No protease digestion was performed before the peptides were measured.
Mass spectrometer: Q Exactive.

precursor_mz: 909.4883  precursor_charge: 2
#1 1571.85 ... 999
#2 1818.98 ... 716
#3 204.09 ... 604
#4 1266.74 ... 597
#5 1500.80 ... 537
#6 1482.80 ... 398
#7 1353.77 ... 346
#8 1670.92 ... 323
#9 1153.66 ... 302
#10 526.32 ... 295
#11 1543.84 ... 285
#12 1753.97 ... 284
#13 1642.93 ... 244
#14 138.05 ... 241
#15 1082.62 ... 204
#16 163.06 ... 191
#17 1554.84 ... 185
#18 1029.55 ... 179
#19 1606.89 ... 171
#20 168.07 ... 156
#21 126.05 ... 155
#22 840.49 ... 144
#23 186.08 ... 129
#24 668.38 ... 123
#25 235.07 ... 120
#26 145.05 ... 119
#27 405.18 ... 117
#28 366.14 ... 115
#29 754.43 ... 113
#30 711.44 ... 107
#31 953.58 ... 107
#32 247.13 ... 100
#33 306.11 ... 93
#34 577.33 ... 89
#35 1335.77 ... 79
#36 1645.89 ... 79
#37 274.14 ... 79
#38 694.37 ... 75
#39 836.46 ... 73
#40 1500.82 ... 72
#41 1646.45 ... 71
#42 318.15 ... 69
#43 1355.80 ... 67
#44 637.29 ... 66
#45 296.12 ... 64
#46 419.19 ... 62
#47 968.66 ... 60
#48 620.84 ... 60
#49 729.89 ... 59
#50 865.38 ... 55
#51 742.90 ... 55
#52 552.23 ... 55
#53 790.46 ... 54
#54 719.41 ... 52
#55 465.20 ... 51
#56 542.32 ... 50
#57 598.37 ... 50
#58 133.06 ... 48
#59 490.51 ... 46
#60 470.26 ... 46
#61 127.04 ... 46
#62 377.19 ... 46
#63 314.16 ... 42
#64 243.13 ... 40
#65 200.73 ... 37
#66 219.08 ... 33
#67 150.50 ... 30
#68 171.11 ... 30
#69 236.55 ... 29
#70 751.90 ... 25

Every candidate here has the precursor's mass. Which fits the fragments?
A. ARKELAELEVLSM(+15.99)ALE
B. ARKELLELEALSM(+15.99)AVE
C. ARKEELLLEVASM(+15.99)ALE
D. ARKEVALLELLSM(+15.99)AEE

B

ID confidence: confident
Interpreted peaks: 171.11 (internal AV) | 219.08 (internal M(+15.99)A) | 235.07 (internal SM(+15.99)) | 243.13 (internal EL) | 247.13 (y2) | 306.11 (internal SM(+15.99)A) | 318.15 (internal M(+15.99)AV) | 405.18 (internal SM(+15.99)AV) | 419.19 (internal ALSM(+15.99)) | 465.20 (y4) | 552.23 (y5) | 577.33 (b10 2+) | 598.37 (b5) | 668.38 (b12-H2O 2+) | 711.44 (b6) | 840.49 (b7) | 865.38 (y8) | 953.58 (b8) | 1082.62 (b9) | 1153.66 (b10) | 1266.74 (b11) | 1335.77 (b12-H2O) | 1353.77 (b12) | 1482.80 (b13-H2O) | 1500.80 (b13) | 1543.84 (a14) | 1554.84 (b14-NH3) | 1571.85 (b14) | 1670.92 (b15)